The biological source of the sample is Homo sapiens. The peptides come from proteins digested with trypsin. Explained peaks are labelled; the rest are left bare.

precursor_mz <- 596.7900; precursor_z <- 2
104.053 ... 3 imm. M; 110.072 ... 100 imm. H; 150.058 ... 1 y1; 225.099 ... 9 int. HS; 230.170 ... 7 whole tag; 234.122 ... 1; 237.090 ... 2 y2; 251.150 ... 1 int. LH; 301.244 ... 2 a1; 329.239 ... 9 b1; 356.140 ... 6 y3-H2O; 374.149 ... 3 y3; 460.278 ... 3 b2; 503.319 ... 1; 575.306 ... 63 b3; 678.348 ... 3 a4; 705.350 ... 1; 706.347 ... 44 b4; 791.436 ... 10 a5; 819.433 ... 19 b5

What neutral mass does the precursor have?
From (m/z − 1.00728) × 2 we get 1191.565 Da.

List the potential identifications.
(tmt)-VMDMLHSM
Certainty: 0.99